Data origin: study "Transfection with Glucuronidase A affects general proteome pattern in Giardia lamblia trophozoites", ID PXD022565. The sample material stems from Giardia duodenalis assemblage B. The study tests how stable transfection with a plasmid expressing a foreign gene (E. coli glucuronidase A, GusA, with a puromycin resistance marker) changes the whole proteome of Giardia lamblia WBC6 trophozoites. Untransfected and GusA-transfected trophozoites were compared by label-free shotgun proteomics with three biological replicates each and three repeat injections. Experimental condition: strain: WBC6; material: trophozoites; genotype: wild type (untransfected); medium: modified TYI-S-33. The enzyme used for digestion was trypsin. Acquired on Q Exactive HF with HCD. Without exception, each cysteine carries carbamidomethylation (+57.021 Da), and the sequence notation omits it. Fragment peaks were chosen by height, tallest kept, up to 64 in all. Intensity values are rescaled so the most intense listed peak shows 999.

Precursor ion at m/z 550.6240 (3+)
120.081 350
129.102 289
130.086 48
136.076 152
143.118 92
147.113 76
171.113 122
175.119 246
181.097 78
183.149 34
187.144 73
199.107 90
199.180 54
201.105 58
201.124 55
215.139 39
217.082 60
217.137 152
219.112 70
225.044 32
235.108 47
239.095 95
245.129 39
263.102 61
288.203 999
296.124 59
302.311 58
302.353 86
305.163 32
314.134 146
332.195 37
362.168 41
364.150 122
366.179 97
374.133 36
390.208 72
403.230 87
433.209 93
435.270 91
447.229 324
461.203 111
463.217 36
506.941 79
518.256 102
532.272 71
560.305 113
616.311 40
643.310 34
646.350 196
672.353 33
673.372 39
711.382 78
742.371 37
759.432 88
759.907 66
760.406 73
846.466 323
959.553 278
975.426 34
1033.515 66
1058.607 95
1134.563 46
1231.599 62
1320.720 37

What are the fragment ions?
175.119  y1
288.203  y2
403.230  y3
518.256  y4
646.350  y5
759.432  y6
846.466  y7
959.553  y8
1058.607  y9
1320.720  y11
711.382  y12(2+)
759.907  y13(2+)
506.941  y13(3+)
201.105  a2
171.113  int(PT-CO)
181.097  int(PT-H2O)
199.107  int(PT)
201.124  int(LS)
217.082  int(TD)
235.108  int(DF-CO)
263.102  int(DF)
296.124  int(PTD-H2O)
314.134  int(PTD)
362.168  int(DFV)
364.150  int(TDF)
461.203  int(PTDF)
463.217  int(TDFV)
120.081  imm F
760.406  y13(2+) 13C

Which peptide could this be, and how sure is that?
MPTDFVLSIKDDIR
Posterior probability: 99%
Not ruled out: n/a